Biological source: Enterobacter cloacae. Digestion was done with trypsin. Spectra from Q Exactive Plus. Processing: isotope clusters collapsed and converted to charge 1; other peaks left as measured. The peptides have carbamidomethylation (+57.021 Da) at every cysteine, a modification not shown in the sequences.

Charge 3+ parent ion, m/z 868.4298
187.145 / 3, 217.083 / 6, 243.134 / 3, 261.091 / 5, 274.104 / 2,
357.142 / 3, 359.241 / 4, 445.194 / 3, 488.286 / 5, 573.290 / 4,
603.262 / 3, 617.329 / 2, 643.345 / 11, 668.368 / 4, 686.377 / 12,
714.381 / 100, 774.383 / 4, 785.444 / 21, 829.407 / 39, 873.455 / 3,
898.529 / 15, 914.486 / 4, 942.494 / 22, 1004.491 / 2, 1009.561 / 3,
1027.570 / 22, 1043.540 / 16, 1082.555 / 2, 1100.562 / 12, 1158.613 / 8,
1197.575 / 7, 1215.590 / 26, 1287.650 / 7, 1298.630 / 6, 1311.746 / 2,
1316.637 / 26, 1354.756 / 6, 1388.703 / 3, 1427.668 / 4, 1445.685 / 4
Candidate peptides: {"TDLDKLVIEMETN(deam)GTIDPEEAIR": "weak"}
Observed mass: 2602.268 Da
What each peak is: 714.38 y6, 829.41 y7, 1215.59 y11, 1316.64 y12, 1027.57 b9, 942.49 y8, 785.44 b7, 1043.54 y9, 898.53 b8, 686.38 b6, 1100.56 y10, 1158.61 b10, 1197.58 y11-H2O, 1287.65 b11, 1298.63 y12-H2O, 217.08 b2, 261.09 internal-EM, 488.29 y4, 668.37 b6-H2O, 573.29 b5, 359.24 y3, 1427.67 y13-H2O, 1445.69 y13, 445.19 b4, 1388.70 b12, 1009.56 b9-H2O, 243.13 internal-IE, 1082.56 y10-H2O, 617.33 y5, 274.10 internal-TN(deam)G